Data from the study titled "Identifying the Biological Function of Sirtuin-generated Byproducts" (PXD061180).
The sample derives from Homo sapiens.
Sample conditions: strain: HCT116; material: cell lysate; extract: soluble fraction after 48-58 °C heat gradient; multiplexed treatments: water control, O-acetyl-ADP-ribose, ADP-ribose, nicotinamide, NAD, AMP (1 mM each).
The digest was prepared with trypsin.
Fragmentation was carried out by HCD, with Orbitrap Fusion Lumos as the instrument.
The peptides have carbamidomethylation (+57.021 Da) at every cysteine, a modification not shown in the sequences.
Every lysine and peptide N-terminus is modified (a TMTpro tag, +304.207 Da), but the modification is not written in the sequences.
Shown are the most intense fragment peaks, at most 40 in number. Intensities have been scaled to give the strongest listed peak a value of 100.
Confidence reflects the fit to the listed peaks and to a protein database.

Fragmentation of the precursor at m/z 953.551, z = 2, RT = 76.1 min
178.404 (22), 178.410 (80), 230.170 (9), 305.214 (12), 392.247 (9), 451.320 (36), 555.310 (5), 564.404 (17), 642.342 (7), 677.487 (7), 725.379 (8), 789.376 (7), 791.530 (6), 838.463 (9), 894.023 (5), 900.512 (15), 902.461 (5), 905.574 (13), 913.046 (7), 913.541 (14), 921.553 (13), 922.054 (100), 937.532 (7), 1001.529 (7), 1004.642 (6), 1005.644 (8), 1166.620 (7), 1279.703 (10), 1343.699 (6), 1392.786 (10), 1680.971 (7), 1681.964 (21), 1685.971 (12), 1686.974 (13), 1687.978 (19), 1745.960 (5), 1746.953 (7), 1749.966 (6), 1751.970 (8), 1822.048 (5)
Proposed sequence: SYSM(+15.99)IVNNLLK 99%
Modifications: oxidation on M4; Chemical formula: C73[13C]14H146N16[15N]4O24S; Calculated monoisotopic mass: 1905.0891 Da; Matched intensity: 30%; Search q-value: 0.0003; From protein: Calcyclin-binding protein (CACYBP, Q9HB71); Protein positions: 124-134; Organism: Homo sapiens; Precursor neutral mass: 1905.087 Da; Order taken from the database: none
Assigned peaks: 305.214 (whole tag) | 392.247 (b1) | 451.320 (y1) | 555.310 (b2) | 564.404 (y2) | 642.342 (b3) | 677.487 (y3) | 725.379 (b4-64) | 789.376 (b4) | 791.530 (y4) | 838.463 (b5-64) | 902.461 (b5) | 905.574 (y5) | 921.553 (precursor-64^2+) | 937.532 (b6-64) | 1001.529 (b6) | 1004.642 (y6)